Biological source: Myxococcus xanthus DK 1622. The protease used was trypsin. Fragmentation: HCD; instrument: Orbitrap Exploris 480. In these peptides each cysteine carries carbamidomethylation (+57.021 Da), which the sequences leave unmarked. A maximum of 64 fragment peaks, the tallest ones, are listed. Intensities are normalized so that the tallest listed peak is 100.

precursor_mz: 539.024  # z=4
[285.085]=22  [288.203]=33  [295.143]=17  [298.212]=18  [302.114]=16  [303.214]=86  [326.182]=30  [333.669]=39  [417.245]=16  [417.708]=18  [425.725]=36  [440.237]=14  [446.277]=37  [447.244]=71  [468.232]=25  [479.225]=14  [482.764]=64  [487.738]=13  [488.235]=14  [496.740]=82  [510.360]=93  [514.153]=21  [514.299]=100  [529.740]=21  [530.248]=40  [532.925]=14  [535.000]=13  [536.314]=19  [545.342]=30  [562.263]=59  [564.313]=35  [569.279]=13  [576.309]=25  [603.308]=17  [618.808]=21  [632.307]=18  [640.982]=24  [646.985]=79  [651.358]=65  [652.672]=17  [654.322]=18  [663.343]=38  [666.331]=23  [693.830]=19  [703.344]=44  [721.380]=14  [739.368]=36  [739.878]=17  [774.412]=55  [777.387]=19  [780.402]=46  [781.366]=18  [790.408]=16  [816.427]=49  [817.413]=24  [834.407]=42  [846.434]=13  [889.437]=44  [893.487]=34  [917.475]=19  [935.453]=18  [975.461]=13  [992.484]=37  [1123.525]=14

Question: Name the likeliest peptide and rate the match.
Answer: TIMSDKGIALMGTGNSTGDKR
Probability: 0.99
Also possible: none

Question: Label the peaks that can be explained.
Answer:
303.21 → y2 +KR
576.31 → y5 +TGD
663.34 → y6 +S
777.39 → y7 +N
834.41 → y8 +G
417.71 → y8²⁺
935.45 → y9 +T
468.23 → y9²⁺
992.48 → y10 +G
496.74 → y10²⁺
1123.53 → y11 +M
562.26 → y11²⁺
618.81 → y12²⁺ +L
654.32 → y13²⁺ +A
739.37 → y15²⁺ +GI
603.31 → y18³⁺ +SDK
646.99 → y19³⁺ +M
846.43 → b8
917.48 → b9 +A
975.46 → y10-NH3
487.74 → y10-H2O²⁺
488.24 → y10-NH3²⁺
298.21 → internal-IAL

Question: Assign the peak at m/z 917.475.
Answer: The ion at m/z 917.475 is b9, corresponding to the first 9 residues (TIMSDKGIA), charge 1+.

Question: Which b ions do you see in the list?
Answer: b8 and b9.

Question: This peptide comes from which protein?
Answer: Cell division protein FtsZ (ftsZ, Q1D0T7), residues 215 to 235.

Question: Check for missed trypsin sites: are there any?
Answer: 2; cleavage was missed after K6 and K20.